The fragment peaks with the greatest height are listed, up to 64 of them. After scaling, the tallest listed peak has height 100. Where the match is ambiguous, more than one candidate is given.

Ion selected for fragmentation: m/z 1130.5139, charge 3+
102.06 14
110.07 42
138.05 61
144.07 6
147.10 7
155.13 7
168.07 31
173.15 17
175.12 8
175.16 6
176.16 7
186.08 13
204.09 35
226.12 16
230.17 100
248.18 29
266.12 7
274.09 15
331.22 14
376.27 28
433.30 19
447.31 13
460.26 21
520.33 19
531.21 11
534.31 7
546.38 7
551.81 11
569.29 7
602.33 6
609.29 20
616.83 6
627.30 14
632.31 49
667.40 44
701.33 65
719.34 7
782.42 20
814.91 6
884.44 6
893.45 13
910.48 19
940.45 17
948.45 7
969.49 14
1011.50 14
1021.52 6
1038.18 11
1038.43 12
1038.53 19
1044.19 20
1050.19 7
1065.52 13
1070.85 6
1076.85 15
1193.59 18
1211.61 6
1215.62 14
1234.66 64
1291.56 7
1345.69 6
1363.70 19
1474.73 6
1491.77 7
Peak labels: {"376.27": "y1", "433.30": "y2", "520.33": "y3", "667.40": "y4", "782.42": "y5", "910.48": "y6", "1038.53": "y7", "1234.66": "y9", "1363.70": "y10", "1491.77": "y11", "814.91": "y12++", "331.22": "b1", "460.26": "b2", "632.31": "b4", "1038.43": "b8", "1021.52": "y7-NH3", "1345.69": "y10-H2O", "1474.73": "y11-NH3", "701.33": "b5-H3PO4", "940.45": "b8-H3PO4", "1011.50": "b9-H3PO4", "226.12": "internal PQ", "266.12": "internal HQ", "102.06": "immonium E", "110.07": "immonium H", "230.17": "cleaved tag"}
ID: (+229.16)-TEGDS(+79.97)PAAALS(+79.97)PQM(+15.99)HQEPVQQDFSGK(+229.16) - near certain
Elemental formula: C132[13C]8H221N35[15N]2O54P2S
Calculated mass: 3388.5090 Da
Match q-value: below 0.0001
Protein match: Ankyrin-2 (Ank2, Q8C8R3)
Precursor neutral mass: 3388.520 Da

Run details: In terms of species, the sample is from Mus musculus. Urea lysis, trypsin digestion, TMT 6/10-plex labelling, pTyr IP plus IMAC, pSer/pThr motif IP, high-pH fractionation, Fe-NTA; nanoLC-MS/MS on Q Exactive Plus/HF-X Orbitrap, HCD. Recorded for this sample: method: TMT labelled, phosphopeptide enrichment, LC-MS/MS. The protease here was trypsin. The peptide ions were fragmented by HCD.